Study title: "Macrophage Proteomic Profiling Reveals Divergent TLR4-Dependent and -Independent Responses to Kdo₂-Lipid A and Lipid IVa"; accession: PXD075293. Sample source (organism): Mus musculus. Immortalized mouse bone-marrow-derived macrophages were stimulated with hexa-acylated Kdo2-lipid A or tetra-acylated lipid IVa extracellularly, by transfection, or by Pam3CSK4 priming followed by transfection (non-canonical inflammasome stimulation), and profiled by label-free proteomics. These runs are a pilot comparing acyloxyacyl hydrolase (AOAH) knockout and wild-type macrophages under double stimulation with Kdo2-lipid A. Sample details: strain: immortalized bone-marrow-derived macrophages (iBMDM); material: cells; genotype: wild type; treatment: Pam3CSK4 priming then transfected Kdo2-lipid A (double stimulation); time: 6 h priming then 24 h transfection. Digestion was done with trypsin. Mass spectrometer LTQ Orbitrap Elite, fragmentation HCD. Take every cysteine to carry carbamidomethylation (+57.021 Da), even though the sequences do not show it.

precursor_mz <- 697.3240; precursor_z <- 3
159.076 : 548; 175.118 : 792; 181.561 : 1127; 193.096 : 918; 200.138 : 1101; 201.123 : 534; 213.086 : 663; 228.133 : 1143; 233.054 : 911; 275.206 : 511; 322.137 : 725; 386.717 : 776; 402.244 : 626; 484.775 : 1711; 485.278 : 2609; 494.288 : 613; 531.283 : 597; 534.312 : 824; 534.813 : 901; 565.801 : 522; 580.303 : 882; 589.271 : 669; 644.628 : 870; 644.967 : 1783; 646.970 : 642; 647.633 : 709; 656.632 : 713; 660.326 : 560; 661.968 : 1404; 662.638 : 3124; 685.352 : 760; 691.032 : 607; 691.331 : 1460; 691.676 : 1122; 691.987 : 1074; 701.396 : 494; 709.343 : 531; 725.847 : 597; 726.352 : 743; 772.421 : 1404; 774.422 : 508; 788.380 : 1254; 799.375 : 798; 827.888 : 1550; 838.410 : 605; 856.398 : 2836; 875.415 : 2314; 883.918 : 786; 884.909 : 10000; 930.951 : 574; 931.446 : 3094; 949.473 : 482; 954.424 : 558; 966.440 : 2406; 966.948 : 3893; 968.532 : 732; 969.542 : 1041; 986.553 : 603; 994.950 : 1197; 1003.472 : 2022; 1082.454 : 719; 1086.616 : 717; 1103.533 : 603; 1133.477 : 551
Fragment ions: 159.076 = b_2, 175.118 = y_1, 322.137 = b_3, 580.303 = y_4, 644.628 = y_16^3+, 644.967 = y_16^3+ isotope, 691.331 = y_5-H2O, 709.343 = y_5, 725.847 = y_11^2+, 726.352 = y_11^2+ isotope, 799.375 = y_12^2+, 827.888 = y_13^2+, 856.398 = y_14^2+, 884.909 = y_15^2+, 966.440 = y_16^2+, 966.948 = y_16^2+ isotope, 994.950 = y_17^2+
Peptide: TGYGGGFNERENVEYIER
Assignment confidence: very high, 99%
Could also be: n/a
Mods: none
Molecular formula: C90H132N26O32
Calculated mass: 2088.9501 Da
Precursor mass error: +0.0 ppm
Share of listed intensity explained: 40%
Taxon: Mus musculus
Probable second peptide in the scan: RTLTGTAALTVQSQEENLR, 3+, precursor 696.71. Ions: 402.244 = y_3, 531.283 = y_4, 660.326 = y_5, 772.421 = b_8, 788.380 = y_6, 875.415 = y_7, 986.553 = b_10, 1003.472 = y_8